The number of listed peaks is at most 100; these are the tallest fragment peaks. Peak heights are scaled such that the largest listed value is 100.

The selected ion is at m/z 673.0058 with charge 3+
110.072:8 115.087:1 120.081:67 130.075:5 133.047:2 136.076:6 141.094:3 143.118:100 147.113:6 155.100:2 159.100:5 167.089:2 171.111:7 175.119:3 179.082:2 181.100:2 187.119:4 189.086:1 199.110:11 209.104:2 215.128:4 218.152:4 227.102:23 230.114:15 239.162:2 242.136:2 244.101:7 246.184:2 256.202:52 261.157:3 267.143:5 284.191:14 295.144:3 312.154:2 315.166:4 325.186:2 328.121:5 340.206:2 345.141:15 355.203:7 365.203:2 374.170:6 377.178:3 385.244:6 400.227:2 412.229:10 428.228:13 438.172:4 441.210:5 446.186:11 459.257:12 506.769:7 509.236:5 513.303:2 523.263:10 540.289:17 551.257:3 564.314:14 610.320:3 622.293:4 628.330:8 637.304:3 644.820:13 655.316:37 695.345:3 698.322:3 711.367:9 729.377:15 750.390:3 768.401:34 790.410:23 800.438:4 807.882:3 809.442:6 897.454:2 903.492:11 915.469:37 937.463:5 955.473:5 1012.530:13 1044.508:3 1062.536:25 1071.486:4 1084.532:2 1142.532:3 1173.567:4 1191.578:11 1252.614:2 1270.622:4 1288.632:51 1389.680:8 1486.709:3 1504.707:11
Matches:
- [Carbamidomethyl]-ILTQDTPEFFIDQGHAK | 90%
Modified residues: carbamidomethylation on the N-terminus; Mass error: +0.2 ppm; Intensity explained: 73%; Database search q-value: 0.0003; Species: Homo sapiens; Neutral mass: 2015.996 Da
Marked peaks:
mz,ion
143.12,a1
120.08,immonium F
256.20,a2
1288.63,y11
655.32,y6
915.47,y8
768.40,y7
1062.54,y9
227.10,int PE
540.29,y5
345.14,int TQD
729.38,b6
230.11,int TQ
644.82,y11++
1504.71,y13
446.19,int TQDT
1191.58,y10
412.23,y4
523.26,y5-NH3
711.37,b6-H2O
628.33,b5
110.07,immonium H
1389.68,y12
171.11,b1
374.17,int PEF
147.11,y1
385.24,b3
937.46,b8-H2O
955.47,b8
1173.57,y10-H2O
218.15,y2
1270.62,y11-H2O
438.17,int DQGH
695.35,y12++
750.39,y7-H2O
807.88,y14-H2O++
610.32,b5-H2O
295.14,int FF
1486.71,y13-H2O
637.30,y6-H2O
1084.53,b9-H2O
513.30,b4
897.45,y8-H2O
209.10,int HA

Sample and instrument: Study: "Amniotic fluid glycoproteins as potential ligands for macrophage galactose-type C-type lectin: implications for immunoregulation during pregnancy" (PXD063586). Sample organism: Homo sapiens. Recorded for this sample: material: amniotic fluid. Protease: trypsin. Instrument: Orbitrap Exploris 480.